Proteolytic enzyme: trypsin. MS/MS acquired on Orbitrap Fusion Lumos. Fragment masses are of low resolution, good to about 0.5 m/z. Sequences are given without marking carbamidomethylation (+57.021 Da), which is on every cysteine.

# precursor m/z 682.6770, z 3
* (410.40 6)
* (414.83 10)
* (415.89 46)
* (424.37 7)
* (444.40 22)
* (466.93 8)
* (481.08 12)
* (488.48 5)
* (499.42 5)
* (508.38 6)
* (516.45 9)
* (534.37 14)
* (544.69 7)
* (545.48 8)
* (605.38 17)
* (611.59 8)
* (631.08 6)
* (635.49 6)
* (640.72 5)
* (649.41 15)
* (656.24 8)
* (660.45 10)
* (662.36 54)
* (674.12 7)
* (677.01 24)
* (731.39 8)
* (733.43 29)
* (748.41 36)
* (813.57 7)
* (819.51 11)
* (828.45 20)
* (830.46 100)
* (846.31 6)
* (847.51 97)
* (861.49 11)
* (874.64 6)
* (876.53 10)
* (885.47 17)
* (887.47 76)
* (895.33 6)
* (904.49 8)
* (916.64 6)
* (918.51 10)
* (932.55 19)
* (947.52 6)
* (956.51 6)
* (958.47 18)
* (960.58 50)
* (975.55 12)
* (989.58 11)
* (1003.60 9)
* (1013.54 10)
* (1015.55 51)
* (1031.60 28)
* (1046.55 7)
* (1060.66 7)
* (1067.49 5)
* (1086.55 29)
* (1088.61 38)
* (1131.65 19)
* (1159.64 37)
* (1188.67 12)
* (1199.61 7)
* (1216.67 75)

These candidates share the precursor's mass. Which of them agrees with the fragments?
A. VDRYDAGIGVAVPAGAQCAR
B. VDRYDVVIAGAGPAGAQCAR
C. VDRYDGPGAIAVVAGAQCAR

Pick B, VDRYDVVIAGAGPAGAQCAR. Matched ions (b and y): 12 for A, 26 for B and 6 for C.

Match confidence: 99%
Annotated peaks:
mz,ion
605.38,y5
662.36,y6 +G
733.43,y7 +A
830.46,y8 +P
415.89,y8++
887.47,y9 +G
444.40,y9++
958.47,y10 +A
1015.55,y11 +G
508.38,y11++
1086.55,y12 +A
1199.61,y13 +I
916.64,y18++
649.41,b5
748.41,b6 +V
847.51,b7 +V
424.37,b7++
960.58,b8 +I
481.08,b8++
1031.60,b9 +A
516.45,b9++
1088.61,b10 +G
1159.64,b11 +A
1216.67,b12 +G
731.39,b6-NH3
1013.54,b9-H2O
819.51,a7
932.55,a8
1003.60,a9
534.37,b4 or y4
677.01,parent-H2O+++